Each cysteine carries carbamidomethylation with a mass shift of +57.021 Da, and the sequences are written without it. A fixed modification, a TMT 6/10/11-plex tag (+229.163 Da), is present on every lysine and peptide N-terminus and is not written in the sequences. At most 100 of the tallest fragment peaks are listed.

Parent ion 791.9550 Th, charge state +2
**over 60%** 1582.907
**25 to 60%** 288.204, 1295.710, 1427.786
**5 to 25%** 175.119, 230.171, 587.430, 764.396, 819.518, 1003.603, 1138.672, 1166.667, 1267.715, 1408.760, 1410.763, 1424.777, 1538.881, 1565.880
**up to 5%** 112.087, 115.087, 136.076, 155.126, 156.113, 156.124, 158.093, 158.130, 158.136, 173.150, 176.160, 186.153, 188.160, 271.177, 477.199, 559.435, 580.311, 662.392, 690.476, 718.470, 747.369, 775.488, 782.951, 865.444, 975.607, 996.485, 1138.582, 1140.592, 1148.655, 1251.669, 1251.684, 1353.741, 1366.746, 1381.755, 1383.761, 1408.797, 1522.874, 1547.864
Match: KMTPSYEIR
Reliability: 0.99
Mods: only the fixed ones; Chemical formula: C65[13C]8H121N15[15N]2O19S; Share of listed intensity explained: 70%; Backbone bonds with an ion: 7 of 8; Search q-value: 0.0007; Protein: ATP-dependent RNA helicase A (DHX9, Q08211); Residues: 16-24; Taxon: Homo sapiens; Observed mass: 1581.895 Da; Residues whose order the peaks leave open: P4-S5
Identified fragments:
mz,ion
112.087,imm(R-NH3)
136.076,imm(Y)
158.093,y1-NH3
175.119,y1
230.171,tag ion
271.177,y2-NH3
288.204,y2
477.199,PSYE internal
559.435,a1
580.311,y4
587.430,b1
690.476,a2
718.470,b2
747.369,y6-NH3
764.396,y6
782.951,p-H2O^2
819.518,b3
865.444,y7
975.607,a5
996.485,y8
1003.603,b5
1138.672,a6
1148.655,b6-H2O
1166.667,b6
1267.715,a7
1295.710,b7
1408.797,b8
1582.907,p

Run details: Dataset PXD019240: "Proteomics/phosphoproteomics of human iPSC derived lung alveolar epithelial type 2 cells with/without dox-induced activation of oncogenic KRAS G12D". Sampled organism(s): Homo sapiens. Conditions of this sample: strain: iPSC line with NKX2-1 GFP and SFTPC tdTomato reporters; material: iPSC-derived alveolar epithelial type 2 cells; genotype: doxycycline-inducible KRAS G12D in AAVS1; extract: whole proteome; tmt mix: doxycycline vs vehicle. Digest: trypsin. Measurements were performed with Q Exactive HF-X as the instrument. Fragment m/z values are singly charged equivalents where a charge could be assigned, and as recorded otherwise.